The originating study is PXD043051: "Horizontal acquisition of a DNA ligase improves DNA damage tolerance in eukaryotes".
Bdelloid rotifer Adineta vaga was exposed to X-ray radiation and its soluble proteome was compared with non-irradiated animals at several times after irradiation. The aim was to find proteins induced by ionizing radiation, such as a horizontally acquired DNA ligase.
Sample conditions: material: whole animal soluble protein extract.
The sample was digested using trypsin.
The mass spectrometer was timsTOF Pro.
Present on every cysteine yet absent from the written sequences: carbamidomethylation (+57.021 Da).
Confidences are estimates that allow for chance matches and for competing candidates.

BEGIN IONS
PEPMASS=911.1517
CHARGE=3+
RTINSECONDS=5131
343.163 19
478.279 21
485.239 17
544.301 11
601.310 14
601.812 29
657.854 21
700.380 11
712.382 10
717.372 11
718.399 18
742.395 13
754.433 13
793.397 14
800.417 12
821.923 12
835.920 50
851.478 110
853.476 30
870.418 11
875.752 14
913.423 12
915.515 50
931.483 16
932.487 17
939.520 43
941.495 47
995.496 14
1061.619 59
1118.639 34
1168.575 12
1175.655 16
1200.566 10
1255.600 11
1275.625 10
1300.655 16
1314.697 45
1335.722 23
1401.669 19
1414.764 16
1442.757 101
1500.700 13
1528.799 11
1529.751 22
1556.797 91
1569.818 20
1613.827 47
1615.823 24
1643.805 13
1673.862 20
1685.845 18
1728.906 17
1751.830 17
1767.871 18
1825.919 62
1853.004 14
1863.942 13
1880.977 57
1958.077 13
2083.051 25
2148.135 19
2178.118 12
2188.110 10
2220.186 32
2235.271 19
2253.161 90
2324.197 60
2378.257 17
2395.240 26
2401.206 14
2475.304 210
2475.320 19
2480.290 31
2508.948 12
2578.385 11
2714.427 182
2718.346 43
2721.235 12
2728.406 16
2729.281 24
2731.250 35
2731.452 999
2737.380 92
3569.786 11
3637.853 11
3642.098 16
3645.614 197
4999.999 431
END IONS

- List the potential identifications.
  HLLNPHQVFDLQNGGPLPGLYVFR (99%)

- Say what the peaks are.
  y6+ = 754.433, y7+ = 851.478, y9+ = 1061.619, y10+ = 1118.639, y11+ = 1175.655, b4+ = 478.279, b6+ = 712.382, b8+ = 939.520, b10++ = 601.310, b11+ = 1314.697, b11++ = 657.854, b12+ = 1442.757, b13+ = 1556.797, b14+ = 1613.827, b15++ = 835.920, b17+ = 1880.977, b20+ = 2148.135, b17-NH3+ = 1863.942, b17-NH3++ = 932.487, a12+ = 1414.764, a13+ = 1528.799, p+ = 2731.452